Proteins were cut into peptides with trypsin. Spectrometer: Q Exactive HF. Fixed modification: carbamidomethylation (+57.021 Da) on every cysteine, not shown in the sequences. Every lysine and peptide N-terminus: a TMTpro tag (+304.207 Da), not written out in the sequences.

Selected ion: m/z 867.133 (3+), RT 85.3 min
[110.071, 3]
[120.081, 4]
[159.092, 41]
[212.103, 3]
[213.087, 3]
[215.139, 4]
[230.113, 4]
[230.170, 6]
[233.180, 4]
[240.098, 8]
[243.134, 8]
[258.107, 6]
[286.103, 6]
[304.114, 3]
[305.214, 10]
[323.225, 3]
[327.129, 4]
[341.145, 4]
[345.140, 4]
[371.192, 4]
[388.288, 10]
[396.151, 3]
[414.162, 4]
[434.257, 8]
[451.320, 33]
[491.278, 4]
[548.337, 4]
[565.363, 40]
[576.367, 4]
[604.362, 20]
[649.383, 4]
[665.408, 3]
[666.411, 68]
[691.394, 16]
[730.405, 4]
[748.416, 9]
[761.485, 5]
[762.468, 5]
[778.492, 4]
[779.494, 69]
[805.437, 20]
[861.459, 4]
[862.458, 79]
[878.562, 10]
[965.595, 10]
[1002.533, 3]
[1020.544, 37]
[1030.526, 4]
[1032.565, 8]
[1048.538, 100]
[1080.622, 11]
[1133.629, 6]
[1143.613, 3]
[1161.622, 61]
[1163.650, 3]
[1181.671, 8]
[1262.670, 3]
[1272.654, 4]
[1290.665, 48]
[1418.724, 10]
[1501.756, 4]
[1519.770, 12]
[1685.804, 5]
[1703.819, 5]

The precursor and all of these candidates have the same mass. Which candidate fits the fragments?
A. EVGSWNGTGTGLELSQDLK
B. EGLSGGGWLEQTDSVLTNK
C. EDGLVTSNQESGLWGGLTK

Option B: EGLSGGGWLEQTDSVLTNK.

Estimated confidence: 0.99
Labelled peaks:
- 451.320: y1
- 565.363: y2
- 666.411: y3
- 779.494: y4
- 878.562: y5
- 965.595: y6
- 1080.622: y7
- 1181.671: y8
- 434.257: b1
- 491.278: b2
- 604.362: b3
- 691.394: b4
- 748.416: b5
- 805.437: b6
- 862.458: b7
- 1048.538: b8
- 1161.622: b9
- 1290.665: b10
- 1418.724: b11
- 1519.770: b12
- 548.337: y2-NH3
- 649.383: y3-NH3
- 761.485: y4-H2O
- 762.468: y4-NH3
- 1163.650: y8-H2O
- 730.405: b5-H2O
- 1030.526: b8-H2O
- 1143.613: b9-H2O
- 1272.654: b10-H2O
- 1501.756: b12-H2O
- 1703.819: b14-H2O
- 576.367: a3
- 1020.544: a8
- 1133.629: a9
- 1262.670: a10
- 861.459: parent-NH3+++
- 212.103: int QT-H2O
- 215.139: int LT
- 230.113: int QT
- 240.098: int EQ-H2O
- 243.134: int LE
- 258.107: int EQ
- 286.103: int TDS-H2O
- 304.114: int TDS
- 327.129: int QTD-H2O
- 345.140: int QTD
- 371.192: int LEQ
- 159.092: immonium W
- 305.214: intact tag